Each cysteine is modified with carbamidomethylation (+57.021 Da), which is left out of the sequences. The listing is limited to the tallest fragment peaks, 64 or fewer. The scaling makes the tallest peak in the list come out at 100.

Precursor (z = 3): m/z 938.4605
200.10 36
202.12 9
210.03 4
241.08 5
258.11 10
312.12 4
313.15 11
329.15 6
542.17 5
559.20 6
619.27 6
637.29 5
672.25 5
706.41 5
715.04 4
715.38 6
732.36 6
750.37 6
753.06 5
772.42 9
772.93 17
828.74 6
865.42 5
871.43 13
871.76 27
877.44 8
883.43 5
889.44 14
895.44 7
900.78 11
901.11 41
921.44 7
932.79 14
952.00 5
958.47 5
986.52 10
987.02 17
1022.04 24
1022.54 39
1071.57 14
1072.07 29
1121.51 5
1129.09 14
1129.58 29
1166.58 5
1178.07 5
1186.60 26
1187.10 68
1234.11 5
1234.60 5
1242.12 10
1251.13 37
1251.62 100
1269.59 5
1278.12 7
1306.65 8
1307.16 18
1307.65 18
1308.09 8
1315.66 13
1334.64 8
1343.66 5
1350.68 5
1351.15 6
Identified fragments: 772.42 is y13^2, 986.52 is y17^2, 1022.04 is y18^2, 1071.57 is y19^2, 1129.09 is y20^2, 1186.60 is y21^2, 1251.13 is y22^2, 1350.68 is y24^2, 900.78 is y24^3, 313.15 is b3, 672.25 is b6, 1178.07 is y21-NH3^2, 1242.12 is y22-H2O^2, 1306.65 is y23-NH3^2, 932.79 is precursor-NH3^3, 329.15 is AQE internal, 772.93 is y13^2 iso1, 987.02 is y17^2 iso1, 1022.54 is y18^2 iso1, 1072.07 is y19^2 iso1, 1129.58 is y20^2 iso1, 1187.10 is y21^2 iso1, 1251.62 is y22^2 iso1
Putative peptide: (ac)-AAQEDDVAALEDEIARREEELASLK
Confidence in the match: 90%
Modified residues: acetylation on the N-terminus
Molecular formula: C117H193N33O47
Calculated monoisotopic mass: 2812.3727 Da
Precursor error: -4.6 ppm
Explained intensity: 58%
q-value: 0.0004
Residues the ladder does not order: A2-Q3, A9-D12, E13-K25

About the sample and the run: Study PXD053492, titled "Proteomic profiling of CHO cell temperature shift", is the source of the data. The sample derives from Cricetulus griseus. Conditions of this sample: strain: CHO-K1 (monoclonal antibody producing); material: cells; medium: SFM-II; treatment: temperature shift to 31 °C. Digestion was done with trypsin. Fragment spectra were generated by HCD and measured on Orbitrap Eclipse.